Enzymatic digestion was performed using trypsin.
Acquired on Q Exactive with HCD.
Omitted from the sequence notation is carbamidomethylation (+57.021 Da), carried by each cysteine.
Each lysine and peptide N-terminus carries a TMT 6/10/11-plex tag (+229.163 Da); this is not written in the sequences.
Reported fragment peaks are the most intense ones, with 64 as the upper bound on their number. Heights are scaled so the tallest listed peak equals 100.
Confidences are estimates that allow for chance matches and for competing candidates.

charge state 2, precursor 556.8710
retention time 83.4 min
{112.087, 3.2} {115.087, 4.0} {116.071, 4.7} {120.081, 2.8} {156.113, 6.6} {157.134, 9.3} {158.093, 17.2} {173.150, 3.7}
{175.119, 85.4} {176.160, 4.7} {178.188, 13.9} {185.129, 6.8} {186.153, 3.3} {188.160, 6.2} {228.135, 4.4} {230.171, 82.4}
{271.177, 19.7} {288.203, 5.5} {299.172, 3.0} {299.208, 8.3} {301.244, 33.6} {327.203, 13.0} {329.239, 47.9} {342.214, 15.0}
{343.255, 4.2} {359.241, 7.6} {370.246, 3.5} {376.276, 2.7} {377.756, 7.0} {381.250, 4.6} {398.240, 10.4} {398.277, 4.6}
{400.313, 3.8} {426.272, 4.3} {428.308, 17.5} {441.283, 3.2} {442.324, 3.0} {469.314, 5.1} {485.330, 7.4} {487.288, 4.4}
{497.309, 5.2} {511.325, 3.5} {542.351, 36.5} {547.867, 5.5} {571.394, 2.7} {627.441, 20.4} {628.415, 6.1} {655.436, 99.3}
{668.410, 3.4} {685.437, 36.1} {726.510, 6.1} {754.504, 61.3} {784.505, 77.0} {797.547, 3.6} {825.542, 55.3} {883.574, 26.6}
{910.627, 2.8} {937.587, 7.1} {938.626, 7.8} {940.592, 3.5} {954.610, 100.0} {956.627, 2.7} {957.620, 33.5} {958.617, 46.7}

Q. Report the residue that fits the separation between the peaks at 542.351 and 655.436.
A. Difference 113.085, in line with leucine or isoleucine (L/I) (residue mass 113.084).

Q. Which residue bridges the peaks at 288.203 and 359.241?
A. gap=71.038; residue=alanine (A); residue mass=71.037

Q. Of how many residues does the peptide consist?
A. 9 residues in total.

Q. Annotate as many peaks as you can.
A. imm R-NH3 (112.087), int(AL-CO) (157.134), y1-NH3 (158.093), y1 (175.119), int(AL) (185.129), int(GGL) (228.135), intact tag (230.171), y2-NH3 (271.177), y2 (288.203), a1 (301.244), int(VGGL) (327.203), b1 (329.239), y3-NH3 (342.214), y3 (359.241), a2 (400.313), b2 (428.308), y4-NH3 (441.283), b3 (485.330), b4 (542.351), prec-H2O++ (547.867), y5 (571.394), a5 (627.441), y6 (628.415), b5 (655.436), y7-NH3 (668.410), y7 (685.437), a6 (726.510), b6 (754.504), y8 (784.505), a7 (797.547), b7 (825.542), a8 (910.627), b8 (938.626)

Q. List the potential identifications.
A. {"VVGGLVALR": "99%"}

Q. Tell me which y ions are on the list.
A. y1, y2, y3, y5, y6, y7 and y8.